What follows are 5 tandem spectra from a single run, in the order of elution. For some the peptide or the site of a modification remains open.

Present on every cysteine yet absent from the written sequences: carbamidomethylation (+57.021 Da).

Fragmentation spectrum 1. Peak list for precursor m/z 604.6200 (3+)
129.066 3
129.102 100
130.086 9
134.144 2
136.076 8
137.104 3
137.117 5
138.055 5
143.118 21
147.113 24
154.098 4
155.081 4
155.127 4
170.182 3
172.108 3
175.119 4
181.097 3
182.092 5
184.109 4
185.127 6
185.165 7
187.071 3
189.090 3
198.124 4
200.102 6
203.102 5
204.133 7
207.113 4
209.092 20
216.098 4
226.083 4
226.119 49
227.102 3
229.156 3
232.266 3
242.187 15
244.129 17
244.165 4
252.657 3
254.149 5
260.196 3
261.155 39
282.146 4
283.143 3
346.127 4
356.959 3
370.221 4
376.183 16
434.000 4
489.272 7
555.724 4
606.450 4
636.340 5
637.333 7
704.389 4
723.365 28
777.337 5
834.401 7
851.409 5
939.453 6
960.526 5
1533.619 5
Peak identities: 129.102 (y(1)-H2O) | 226.119 (b(2)-H2O) | 261.155 (y(3)) | 723.365 (y(7)) | 147.113 (y(1)) | 244.129 (b(2)) | 376.183 (y(4)) | 130.086 (y(1)-NH3) | 834.401 (y(8)-NH3) | 489.272 (y(5)) | 204.133 (y(2)) | 636.340 (y(6)) | 851.409 (y(8)) | 346.127 (internal TED) | 227.102 (b(2)-NH3)
Rank 1: DKTEDENKQSFLDGGK via the M+1 peak (probable, 90%)
Matched intensity: 57%
Protein: Torsin-1A-interacting protein 2 (TOR1AIP2, Q8NFQ8)
Residues: 84-99
Observed mass: 1810.838 Da (M+1 peak)
Stretches of unproven order: D1-K2, T3-K8

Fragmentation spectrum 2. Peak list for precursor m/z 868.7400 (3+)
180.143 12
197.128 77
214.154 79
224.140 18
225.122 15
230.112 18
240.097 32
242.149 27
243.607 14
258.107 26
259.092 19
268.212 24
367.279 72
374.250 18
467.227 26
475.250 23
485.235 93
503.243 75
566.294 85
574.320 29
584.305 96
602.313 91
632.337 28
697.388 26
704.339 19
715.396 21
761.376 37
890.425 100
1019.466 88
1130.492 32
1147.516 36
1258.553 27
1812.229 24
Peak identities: 890.425 (y(7)) | 1019.466 (y(8)) | 214.154 (a(2)) | 761.376 (y(6)) | 1147.516 (y(9)) | 1130.492 (y(9)-NH3) | 632.337 (y(5)) | 242.149 (b(2)) | 1258.553 (y(10)-NH3) | 224.140 (b(2)-H2O) | 374.250 (y(3)) | 225.122 (b(2)-NH3)
Rank 1: QLEEEKNSLQEQQEEEEEARK via the M+1 peak (probable, 85%)
Matched intensity: 36%
Protein: Myosin-10 (MYH10, P35580)
Residues: 1340-1360
Observed mass: 2603.198 Da (M+1 peak)
Stretches of unproven order: Q1-L2, E3-Q12, A19-K21

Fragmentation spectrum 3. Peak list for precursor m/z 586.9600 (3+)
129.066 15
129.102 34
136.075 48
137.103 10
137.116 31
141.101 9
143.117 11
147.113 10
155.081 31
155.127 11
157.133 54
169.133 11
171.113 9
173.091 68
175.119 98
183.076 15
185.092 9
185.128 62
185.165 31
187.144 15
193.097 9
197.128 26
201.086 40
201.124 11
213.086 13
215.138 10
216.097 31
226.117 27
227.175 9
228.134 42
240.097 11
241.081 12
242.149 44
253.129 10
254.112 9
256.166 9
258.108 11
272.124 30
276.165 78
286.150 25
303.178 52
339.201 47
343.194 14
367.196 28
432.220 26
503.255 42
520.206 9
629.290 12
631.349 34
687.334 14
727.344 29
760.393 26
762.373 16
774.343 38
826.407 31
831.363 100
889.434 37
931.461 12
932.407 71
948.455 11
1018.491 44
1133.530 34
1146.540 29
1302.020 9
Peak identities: 175.119 (y(1)) | 173.091 (a(2)) | 303.178 (y(2)) | 1018.491 (y(8)) | 503.255 (y(4)) | 201.086 (b(2)) | 889.434 (y(7)) | 631.349 (y(5)) | 272.124 (b(3)) | 1146.540 (y(9)) | 367.196 (b(4)-H2O) | 432.220 (y(3)) | 760.393 (y(6)) | 286.150 (y(2)-NH3) | 183.076 (b(2)-H2O) | 687.334 (y(11)++) | 629.290 (y(10)-NH3++) | 254.112 (b(3)-H2O) | 256.166 (internal AAL)
Rank 1: EAALVQQEEEKAEQR via the M+1 peak (probable, 90%)
Matched intensity: 35%
Protein: Spliceosome associated factor 3, U4/U6 recycling protein (SART3, Q15020)
Residues: 587-601
Observed mass: 1757.858 Da (M+1 peak)
Stretches of unproven order: E1-A2, V5-Q6

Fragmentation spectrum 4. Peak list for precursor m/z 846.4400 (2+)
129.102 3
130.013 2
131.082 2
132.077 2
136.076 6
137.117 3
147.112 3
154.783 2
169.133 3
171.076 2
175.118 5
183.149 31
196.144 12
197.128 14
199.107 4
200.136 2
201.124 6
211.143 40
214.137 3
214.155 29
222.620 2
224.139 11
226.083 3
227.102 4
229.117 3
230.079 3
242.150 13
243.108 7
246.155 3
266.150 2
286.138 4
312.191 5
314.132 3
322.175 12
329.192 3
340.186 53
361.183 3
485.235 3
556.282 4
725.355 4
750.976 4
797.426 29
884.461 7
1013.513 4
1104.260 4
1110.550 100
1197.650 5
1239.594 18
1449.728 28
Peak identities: 1110.550 (y(11)) | 340.186 (internal PLE) | 211.143 (internal LP) | 183.149 (internal LP-CO) | 797.426 (y(8)) | 214.155 (a(2)) | 1449.728 (y(14)) | 1239.594 (y(12)) | 242.150 (b(2)) | 322.175 (b(3)-NH3) | 224.139 (b(2)-H2O) | 884.461 (y(9)) | 175.118 (y(1)) | 227.102 (internal EP) | 199.107 (internal EP-CO) | 329.192 (y(3)) | 314.132 (internal PES)
Rank 1: QLPLEPESPSGQVGPR via the M+1 peak (probable, 90%)
Matched intensity: 75%
Protein: MAP7 domain-containing protein 1 (MAP7D1, Q3KQU3)
Residues: 63-78
Observed mass: 1690.865 Da (M+1 peak)
Stretches of unproven order: Q1-L2, P3-L4, P6-E7, P9-V13, G14-P15

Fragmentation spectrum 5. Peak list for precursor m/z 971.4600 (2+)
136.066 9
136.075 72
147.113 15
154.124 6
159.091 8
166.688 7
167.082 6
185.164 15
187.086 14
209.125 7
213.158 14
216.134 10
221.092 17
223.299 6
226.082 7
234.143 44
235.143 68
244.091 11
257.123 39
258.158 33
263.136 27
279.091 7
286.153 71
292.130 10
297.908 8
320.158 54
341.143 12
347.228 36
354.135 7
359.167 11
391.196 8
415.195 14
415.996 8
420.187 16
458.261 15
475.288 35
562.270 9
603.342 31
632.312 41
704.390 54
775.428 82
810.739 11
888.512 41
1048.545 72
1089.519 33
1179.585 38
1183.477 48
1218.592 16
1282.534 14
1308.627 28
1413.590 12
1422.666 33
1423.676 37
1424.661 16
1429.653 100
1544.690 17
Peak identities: 775.428 (y(7)) | 136.075 (imm Y) | 1048.545 (y(9)) | 235.143 (a(2)) | 704.390 (y(6)) | 320.158 (b(3)) | 234.143 (y(2)) | 888.512 (y(8)) | 257.123 (internal QQ) | 1179.585 (y(10)) | 1423.676 (y(12) M+1) | 347.228 (y(3)) | 475.288 (y(4)) | 1422.666 (y(12)) | 603.342 (y(5)) | 1308.627 (y(11)) | 263.136 (b(2)) | 221.092 (internal YG) | 420.187 (internal YGAQ) | 458.261 (y(4)-NH3) | 147.113 (y(1)) | 244.091 (internal NE) | 216.134 (y(2)-H2O) | 292.130 (internal YGA) | 391.196 (b(4)) | 226.082 (internal NE-H2O)
Rank 1: VYGAQNEMCLATQQLSK via the M+1 peak (likely, 70%) or VYGAQ[+0.9840]NEMCLATQQLSK (unlikely, 20%)
A deamidated peptide is hard to tell from a heavier isotope of the unmodified one.
Protein: DCC-interacting protein 13-beta (APPL2, Q8NEU8)
Residues: 47-63
Observed mass: 1940.905 Da (M+1 peak)

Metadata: Organism: Homo sapiens. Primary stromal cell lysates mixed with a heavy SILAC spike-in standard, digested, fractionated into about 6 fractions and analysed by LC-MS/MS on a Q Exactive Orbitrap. Experimental condition: material: eutopic endometrial stromal cells; method: SILAC spike-in standard, Q Exactive LC-MS/MS. Enzyme: trypsin. Fragmentation | HCD.